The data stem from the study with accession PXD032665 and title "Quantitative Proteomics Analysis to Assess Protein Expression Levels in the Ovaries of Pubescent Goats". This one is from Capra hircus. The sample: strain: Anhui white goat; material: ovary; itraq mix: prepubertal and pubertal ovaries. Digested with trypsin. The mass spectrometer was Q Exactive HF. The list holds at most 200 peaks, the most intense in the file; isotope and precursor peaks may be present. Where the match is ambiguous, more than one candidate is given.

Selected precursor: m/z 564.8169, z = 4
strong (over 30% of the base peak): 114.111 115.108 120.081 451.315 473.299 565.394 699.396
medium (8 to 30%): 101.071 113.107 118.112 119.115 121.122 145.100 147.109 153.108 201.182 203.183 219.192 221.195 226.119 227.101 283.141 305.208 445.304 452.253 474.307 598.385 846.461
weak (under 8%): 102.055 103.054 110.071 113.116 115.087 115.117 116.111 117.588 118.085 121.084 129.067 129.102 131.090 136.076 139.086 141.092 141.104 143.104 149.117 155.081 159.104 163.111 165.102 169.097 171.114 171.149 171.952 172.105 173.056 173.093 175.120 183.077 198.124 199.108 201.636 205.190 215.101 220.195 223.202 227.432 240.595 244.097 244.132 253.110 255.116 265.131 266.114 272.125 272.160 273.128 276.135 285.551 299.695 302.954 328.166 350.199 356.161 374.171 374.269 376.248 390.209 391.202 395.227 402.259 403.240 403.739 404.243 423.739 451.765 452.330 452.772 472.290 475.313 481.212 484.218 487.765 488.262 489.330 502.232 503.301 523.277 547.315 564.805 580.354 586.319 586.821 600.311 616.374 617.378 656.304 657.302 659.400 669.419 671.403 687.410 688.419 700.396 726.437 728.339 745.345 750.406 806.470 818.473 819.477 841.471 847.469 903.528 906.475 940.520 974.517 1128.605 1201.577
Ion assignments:
* 473.30 = b2+
* 115.11 = tag reporter
* 451.32 = y1+
* 114.11 = tag reporter
* 699.40 = b4+
* 118.11 = tag reporter
* 113.11 = tag reporter
* 119.12 = tag reporter
* 305.21 = whole tag
* 121.12 = tag reporter
* 598.39 = y2+
* 101.07 = imm. Q
* 846.46 = b5+
* 445.30 = a2+
* 474.31 = b2+ isotope
* 276.14 = int GAF
* 700.40 = b4+ isotope
* 841.47 = y5+
* 299.70 = y2++
* 974.52 = b6+
* 102.06 = imm. E
* 374.17 = int PEF
* 847.47 = b5+ isotope
* 402.26 = b1+
* 726.44 = y4+
* 669.42 = y3+
* 671.40 = a4+
* 113.12 = tag reporter
* 547.32 = y8-NH3++
* 272.16 = int TAV
* 115.12 = tag reporter
* 116.11 = tag reporter
* 475.31 = b2+ 2nd isotope
* 374.27 = a1+
Putative IDs:
1. (+304.21)-PAPEFQATAVVDGAFK(+304.21) | 99%
Modifications: an iTRAQ 8-plex tag on the N-terminus and an iTRAQ 8-plex tag on K16 | Formula: C90[13C]14H162N24[15N]2O29 | Calculated mass: 2255.2411 Da | Precursor mass error: -1.2 ppm | Explained intensity: 45%